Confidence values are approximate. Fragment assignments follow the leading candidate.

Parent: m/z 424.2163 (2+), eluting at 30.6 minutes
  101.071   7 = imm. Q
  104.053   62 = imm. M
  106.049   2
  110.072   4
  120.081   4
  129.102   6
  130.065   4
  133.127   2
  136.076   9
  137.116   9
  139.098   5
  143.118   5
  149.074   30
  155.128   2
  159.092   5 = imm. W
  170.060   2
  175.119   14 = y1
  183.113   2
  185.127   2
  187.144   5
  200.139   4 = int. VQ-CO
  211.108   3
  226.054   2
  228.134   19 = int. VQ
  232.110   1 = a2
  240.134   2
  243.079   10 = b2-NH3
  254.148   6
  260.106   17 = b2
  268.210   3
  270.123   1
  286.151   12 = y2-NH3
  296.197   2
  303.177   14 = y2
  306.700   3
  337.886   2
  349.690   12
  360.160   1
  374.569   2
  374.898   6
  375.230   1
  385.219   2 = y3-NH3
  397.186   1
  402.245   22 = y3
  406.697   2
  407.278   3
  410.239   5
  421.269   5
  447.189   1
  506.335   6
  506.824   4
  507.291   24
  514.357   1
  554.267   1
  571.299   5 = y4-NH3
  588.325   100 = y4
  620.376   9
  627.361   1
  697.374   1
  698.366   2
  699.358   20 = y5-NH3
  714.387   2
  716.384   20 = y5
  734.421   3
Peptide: MQWVQR - 99%
Formula: C37H58N12O9S | Calculated monoisotopic mass: 846.4170 Da | Error: +1.2 ppm | Share of listed intensity explained: 62% | Taxon: Homo sapiens | Precursor neutral mass: 846.418 Da | Order taken from the database: none

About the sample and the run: Sample source (organism): Homo sapiens. Conditions of this sample: extract: whole proteome; method: triplex SILAC (light/medium/heavy), basic reversed-phase fractionation, Q Exactive; silac mix: light DMSO, medium lenalidomide 1 uM, heavy lenalidomide 10 uM; fraction: 01. Digestion of the proteins employed trypsin. Method used for fragmentation: HCD.